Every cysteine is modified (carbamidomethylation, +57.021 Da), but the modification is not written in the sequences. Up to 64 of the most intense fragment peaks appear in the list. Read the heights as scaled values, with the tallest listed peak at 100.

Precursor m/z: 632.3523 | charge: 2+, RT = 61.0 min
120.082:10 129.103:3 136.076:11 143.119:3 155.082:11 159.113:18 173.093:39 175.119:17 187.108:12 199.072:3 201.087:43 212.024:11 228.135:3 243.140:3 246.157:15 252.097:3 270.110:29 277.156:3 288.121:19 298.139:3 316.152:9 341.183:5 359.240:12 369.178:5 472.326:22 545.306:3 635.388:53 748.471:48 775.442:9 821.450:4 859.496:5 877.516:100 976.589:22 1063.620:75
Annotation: 175.119 (y1) | 246.157 (y2) | 359.240 (y3) | 472.326 (y4) | 635.388 (y5) | 748.471 (y6) | 877.516 (y7) | 976.589 (y8) | 1063.620 (y9) | 201.087 (b2) | 288.121 (b3) | 859.496 (y7-H2O) | 270.110 (b3-H2O) | 369.178 (b4-H2O) | 173.093 (a2) | 159.113 (internal-SV-CO) | 187.108 (internal-SV) | 277.156 (internal-LY) | 298.139 (internal-ESV-H2O) | 316.152 (internal-ESV) | 136.076 (immonium Y)
Proposed peptides:
  AESVELYLLAR: confident, 99%
Precursor mass error: +2.4 ppm; Explained intensity: 89%; Cleavages seen: 9 of 10; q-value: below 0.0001; Measured neutral mass: 1262.690 Da; Stretches of unproven order: A1-E2

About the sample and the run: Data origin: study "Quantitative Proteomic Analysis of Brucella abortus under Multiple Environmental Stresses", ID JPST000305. The sample is from Brucella abortus. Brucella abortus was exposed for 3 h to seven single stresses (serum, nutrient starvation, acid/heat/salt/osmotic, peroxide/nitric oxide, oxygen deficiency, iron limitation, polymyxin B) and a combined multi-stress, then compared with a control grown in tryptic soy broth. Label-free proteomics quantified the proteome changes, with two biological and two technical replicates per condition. Peptides were generated by digestion with trypsin. Instrument: Q Exactive.